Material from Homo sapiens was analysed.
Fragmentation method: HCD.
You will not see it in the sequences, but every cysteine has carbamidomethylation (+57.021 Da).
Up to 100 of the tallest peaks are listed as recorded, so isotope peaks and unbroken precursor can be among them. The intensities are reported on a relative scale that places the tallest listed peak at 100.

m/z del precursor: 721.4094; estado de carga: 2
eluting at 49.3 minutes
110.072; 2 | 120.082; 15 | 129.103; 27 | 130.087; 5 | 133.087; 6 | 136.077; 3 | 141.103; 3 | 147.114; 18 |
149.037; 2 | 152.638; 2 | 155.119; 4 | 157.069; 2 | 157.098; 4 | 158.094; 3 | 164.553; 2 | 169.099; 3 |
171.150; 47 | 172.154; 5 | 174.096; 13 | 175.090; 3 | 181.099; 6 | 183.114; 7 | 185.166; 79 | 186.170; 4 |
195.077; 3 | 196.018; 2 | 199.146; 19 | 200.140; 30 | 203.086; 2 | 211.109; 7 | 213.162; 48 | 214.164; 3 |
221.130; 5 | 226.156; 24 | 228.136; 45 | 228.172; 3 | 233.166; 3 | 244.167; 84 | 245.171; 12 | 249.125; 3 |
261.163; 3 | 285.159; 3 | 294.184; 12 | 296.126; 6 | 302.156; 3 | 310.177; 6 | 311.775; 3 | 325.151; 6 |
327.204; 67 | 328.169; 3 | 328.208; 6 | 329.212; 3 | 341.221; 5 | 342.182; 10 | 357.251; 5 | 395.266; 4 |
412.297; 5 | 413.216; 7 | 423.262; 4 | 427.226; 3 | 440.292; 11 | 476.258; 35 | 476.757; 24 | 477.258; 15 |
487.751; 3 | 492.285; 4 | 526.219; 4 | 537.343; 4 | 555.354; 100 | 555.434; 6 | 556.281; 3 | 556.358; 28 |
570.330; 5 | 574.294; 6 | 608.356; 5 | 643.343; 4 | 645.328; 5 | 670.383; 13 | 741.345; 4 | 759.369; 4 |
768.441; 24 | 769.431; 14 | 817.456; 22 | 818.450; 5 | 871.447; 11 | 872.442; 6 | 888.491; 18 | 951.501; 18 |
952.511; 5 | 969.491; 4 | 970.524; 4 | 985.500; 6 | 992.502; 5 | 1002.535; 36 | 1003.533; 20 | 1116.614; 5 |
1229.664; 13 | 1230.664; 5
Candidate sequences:
1. VINLNAFDPTLPK [0.99]
PTMs: none
Theoretical neutral mass: 1440.7977 Da
Mass error: +4.6 ppm
Backbone bonds with an ion: 10 of 12
Measured neutral mass: 1440.804 Da
Stretches of unproven order: V1-I2, P9-T10
Marked peaks: 120.082 F immonium, 129.103 y1-H2O, 130.087 y1-NH3, 147.114 y1, 185.166 a2, 186.170 a2 iso1, 200.140 internal IN-CO, 213.162 b2, 214.164 b2 iso1, 226.156 y2-H2O, 228.136 internal IN, 244.167 y2, 245.171 y2 iso1, 310.177 b3-NH3, 327.204 b3, 328.208 b3 iso1, 341.221 internal INL, 342.182 internal NLN, 357.251 y3, 412.297 a4, 413.216 internal NLNA, 423.262 b4-NH3, 440.292 b4, 537.343 y5-H2O, 555.354 y5, 556.358 y5 iso1, 670.383 y6, 817.456 y7, 888.491 y8, 985.500 y9-NH3, 1002.535 y9, 1003.533 y9 iso1, 1229.664 y11, 1230.664 y11 iso1